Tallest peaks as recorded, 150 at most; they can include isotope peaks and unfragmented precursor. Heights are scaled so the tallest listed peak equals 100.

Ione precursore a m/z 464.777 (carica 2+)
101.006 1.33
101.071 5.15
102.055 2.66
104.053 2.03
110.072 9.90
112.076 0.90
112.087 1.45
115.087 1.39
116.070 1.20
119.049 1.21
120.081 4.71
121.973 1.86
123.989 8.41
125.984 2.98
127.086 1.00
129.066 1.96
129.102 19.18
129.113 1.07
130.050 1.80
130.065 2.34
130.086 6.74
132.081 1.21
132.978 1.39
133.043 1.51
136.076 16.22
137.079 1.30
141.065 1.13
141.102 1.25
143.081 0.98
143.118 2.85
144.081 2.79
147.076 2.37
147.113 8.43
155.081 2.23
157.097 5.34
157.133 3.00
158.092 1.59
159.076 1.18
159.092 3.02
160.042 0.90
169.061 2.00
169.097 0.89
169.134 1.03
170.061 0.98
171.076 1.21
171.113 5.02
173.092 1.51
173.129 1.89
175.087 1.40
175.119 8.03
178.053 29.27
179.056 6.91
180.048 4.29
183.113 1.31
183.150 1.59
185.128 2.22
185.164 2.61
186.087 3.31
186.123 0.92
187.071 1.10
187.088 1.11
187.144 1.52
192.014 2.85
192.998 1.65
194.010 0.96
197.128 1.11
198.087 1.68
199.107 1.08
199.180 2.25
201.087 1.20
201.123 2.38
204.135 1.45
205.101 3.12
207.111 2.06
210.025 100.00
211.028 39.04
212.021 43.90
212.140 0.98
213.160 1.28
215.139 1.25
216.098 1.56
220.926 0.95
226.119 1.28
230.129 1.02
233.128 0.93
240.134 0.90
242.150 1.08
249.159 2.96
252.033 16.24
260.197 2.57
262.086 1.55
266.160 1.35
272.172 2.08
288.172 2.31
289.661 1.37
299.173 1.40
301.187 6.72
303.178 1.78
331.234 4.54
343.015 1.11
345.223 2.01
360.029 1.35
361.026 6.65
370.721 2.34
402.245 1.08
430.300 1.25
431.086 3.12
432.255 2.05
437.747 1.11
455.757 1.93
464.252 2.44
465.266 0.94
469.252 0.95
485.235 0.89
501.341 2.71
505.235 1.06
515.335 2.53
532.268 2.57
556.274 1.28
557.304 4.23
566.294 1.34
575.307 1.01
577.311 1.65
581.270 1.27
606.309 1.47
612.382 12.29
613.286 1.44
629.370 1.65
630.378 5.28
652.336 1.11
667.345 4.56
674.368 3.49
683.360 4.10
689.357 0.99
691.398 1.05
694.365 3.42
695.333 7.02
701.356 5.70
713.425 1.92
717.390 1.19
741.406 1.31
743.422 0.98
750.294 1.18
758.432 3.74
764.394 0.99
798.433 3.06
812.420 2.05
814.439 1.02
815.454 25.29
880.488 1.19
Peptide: IGQEAVALK
ID confidence: secure
Mods: none
Elemental formula: C41H73N11O13
Measured neutral mass: 927.539 Da
Residues whose order the peaks leave open: none
Marked peaks:
mz,ion
101.07,immonium Q
102.06,immonium E
129.10,y1-H2O
130.09,y1-NH3
143.12,a2
147.11,y1
171.11,b2
260.20,y2
299.17,b3
331.23,y3
370.72,y7-H2O++
430.30,y4
501.34,y5
612.38,y6-H2O
630.38,y6
652.34,b7-NH3
741.41,y7-NH3
758.43,y7
798.43,y8-NH3
815.45,y8

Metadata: Enzyme: trypsin. Note that fragments of known charge are reported as if singly charged.